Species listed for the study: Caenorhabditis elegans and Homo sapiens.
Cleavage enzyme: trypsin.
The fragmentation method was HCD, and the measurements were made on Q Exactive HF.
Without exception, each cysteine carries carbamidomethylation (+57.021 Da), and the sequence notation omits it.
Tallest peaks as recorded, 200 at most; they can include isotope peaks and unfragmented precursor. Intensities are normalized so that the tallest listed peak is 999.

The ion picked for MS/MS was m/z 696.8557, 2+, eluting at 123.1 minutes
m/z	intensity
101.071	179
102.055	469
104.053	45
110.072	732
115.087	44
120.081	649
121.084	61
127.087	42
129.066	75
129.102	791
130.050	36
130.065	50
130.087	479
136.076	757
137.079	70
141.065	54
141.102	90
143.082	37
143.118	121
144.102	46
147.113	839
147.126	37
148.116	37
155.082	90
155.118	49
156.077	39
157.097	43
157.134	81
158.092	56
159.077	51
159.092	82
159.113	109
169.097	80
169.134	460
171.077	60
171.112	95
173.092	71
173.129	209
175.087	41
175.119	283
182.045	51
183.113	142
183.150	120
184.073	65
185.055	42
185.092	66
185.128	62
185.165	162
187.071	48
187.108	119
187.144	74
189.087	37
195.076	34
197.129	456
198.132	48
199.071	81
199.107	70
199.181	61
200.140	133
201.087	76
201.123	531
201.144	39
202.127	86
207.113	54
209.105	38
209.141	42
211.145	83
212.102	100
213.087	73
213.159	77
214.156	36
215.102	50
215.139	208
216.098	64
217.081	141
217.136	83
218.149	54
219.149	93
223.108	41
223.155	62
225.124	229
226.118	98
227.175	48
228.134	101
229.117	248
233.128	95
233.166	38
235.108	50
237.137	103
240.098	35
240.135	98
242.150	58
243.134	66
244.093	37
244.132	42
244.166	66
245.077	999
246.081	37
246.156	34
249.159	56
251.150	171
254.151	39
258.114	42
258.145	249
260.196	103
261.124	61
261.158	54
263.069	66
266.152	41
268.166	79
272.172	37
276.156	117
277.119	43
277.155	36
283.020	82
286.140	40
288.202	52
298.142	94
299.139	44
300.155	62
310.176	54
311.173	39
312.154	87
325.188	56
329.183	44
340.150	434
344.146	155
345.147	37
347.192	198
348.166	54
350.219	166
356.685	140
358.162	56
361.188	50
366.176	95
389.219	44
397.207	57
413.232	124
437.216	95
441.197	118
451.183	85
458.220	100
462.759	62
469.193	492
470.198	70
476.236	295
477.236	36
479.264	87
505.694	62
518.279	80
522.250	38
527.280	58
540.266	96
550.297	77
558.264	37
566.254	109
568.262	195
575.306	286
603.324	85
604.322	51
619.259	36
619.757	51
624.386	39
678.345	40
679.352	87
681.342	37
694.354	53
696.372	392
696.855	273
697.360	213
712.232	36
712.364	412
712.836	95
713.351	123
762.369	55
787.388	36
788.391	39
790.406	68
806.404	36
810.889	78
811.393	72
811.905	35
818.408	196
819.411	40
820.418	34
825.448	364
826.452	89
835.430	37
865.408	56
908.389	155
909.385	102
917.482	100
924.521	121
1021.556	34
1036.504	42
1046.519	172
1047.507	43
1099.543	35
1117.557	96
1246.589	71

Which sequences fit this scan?
[-17.0265]-QLDEVLHVEAEK
ID confidence: 0.99

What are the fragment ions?
| m/z | ion |
|---|---|
| 147.113 | y(1) |
| 129.102 | y(1)-H2O |
| 110.072 | imm(H) |
| 469.193 | b(4) |
| 130.087 | y(1)-NH3 |
| 102.055 | imm(E) |
| 197.129 | a(2) |
| 340.150 | b(3) |
| 712.364 | y(6) |
| 825.448 | y(7) |
| 476.236 | y(4) |
| 575.306 | y(5) |
| 696.855 | precursor^2 |
| 258.145 | y(2)-H2O |
| 225.124 | b(2) |
| 697.360 | precursor^2 M+1 |
| 347.192 | y(3) |
| 818.408 | b(7) |
| 568.262 | b(5) |
| 101.071 | imm(Q) |
| 1046.519 | b(9) |
| 350.219 | internal-VLH |
| 344.146 | internal-DEV |
| 356.685 | y(6)^2 |
| 413.232 | y(7)^2 |
| 924.521 | y(8) |
| 441.197 | a(4) |
| 276.156 | y(2) |
| 458.220 | y(4)-H2O |
| 917.482 | b(8) |
| 1117.557 | b(10) |
| 540.266 | a(5) |
| 366.176 | internal-HVE |
| 437.216 | internal-HVEA |
| 826.452 | y(7) M+1 |
| 479.264 | internal-EVLH |
| 312.154 | a(3) |
| 451.183 | b(4)-H2O |
| 518.279 | y(9)-H2O^2 |
| 1246.589 | b(11) |
| 470.198 | b(4) M+1 |
| 790.406 | a(7) |
| 462.759 | y(8)^2 |
| 300.155 | internal-VEA |
| 527.280 | y(9)^2 |
| 358.162 | internal-LDE |
| 207.113 | b(2)-H2O |
| 348.166 | internal-HVE-H2O |
| 694.354 | y(6)-H2O |
| 198.132 | a(2) M+1 |
| 329.183 | y(3)-H2O |
| 819.411 | b(7) M+1 |
| 681.342 | b(6) |
| 345.147 | internal-DEV M+1 |
| 148.116 | y(1) M+1 |
| 477.236 | y(4) M+1 |
| 1099.543 | b(10)-H2O |
| 820.418 | b(7) M+2 |

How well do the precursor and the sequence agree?
The calculated m/z comes out at 696.8539, for an error of +2.6 ppm.

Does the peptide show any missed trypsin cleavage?
No, none.

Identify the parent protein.
Major facilitator superfamily (MFS) profile domain-containing protein (str-176, G4S3P8, Caenorhabditis elegans), residues 308 to 319.

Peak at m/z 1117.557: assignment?
The peak at m/z 1117.557 comes from b(10), that is, the first 10 residues (QLDEVLHVEA), charge 1+.